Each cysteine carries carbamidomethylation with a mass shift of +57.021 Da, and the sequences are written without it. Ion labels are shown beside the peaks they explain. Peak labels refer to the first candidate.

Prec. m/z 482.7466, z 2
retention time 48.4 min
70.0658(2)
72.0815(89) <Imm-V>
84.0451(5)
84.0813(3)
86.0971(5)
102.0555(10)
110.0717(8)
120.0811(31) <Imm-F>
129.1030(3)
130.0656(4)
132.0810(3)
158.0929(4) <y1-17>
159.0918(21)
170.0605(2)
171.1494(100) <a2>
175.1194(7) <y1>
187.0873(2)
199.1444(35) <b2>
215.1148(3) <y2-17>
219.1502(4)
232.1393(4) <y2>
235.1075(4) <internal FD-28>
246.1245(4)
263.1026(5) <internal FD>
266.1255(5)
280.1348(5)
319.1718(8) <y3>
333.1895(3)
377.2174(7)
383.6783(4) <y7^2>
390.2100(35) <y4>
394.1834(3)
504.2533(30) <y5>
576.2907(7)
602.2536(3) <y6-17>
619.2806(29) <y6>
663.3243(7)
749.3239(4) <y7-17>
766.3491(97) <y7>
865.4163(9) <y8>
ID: VVFDNASGR (almost certain)
Modified residues: none
Calculated mass: 963.4774 Da
Error: +1.3 ppm
Matched intensity: 82%
Bonds covered: 8 of 8
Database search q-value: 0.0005
From protein: 28 kDa ribonucleoprotein, chloroplastic (LOC104227524, A0A1U7WDN5)
Precursor neutral mass: 963.479 Da
Stretches of unproven order: none

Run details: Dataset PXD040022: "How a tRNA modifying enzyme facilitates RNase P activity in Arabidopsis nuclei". This sample is of Nicotiana benthamiana origin. The study examines protein partners of Arabidopsis nuclear RNase P and RNase Z, focusing on the tRNA methyltransferase TRM1A. Tagged Arabidopsis TRM1A (CFP-HA) was transiently expressed in Nicotiana benthamiana leaves, alone or together with FLAG-tagged nuclear RNase Z (TRZ3), and co-purifying proteins were identified by immunoprecipitation and mass spectrometry in triplicate. Experimental condition: material: leaves; extract: immunoprecipitation. Protein digestion was performed with trypsin. The instrument used was Q Exactive.